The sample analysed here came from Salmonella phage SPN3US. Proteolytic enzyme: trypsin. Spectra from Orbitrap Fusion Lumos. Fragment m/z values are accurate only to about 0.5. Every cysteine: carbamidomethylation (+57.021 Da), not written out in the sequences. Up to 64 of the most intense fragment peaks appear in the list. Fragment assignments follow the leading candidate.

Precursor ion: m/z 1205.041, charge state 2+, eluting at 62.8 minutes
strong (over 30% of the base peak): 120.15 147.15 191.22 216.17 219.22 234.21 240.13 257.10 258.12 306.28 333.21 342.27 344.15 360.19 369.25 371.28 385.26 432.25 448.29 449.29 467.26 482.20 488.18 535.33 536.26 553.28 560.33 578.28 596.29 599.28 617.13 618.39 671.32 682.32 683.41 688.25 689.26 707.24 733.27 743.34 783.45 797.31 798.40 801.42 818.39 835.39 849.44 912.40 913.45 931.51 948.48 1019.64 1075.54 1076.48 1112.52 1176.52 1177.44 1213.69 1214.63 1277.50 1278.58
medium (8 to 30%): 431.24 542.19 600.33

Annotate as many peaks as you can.
912.40 (y8+), 234.21 (y2+), 797.31 (y7+), 578.28 (b6+), 682.32 (y6+), 535.33 (y5+), 835.39 (b8+), 560.33 (b6-H2O+), 1075.54 (y9+), 818.39 (b8-NH3+), 191.22 (a2+), 1176.52 (y10+), 333.21 (y3+), 913.45 (y8+ 13C), 448.29 (y4+), 683.41 (y6+ 13C), 147.15 (y1+), 798.40 (y7+ 13C), 1019.64 (b10+), 948.48 (b9+), 1076.48 (y9+ 13C), 219.22 (b2+), 120.15 (Imm-F), 306.28 (b3+), 432.25 (b5-H2O+), 1277.50 (y11+), 431.24 (y4-NH3+)

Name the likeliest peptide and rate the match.
AFSGSQQELALTTYDDM[Oxidation]SDVSK (0.99)

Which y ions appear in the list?
y1, y2, y3, y4, y5, y6, y7, y8, y9, y10 and y11.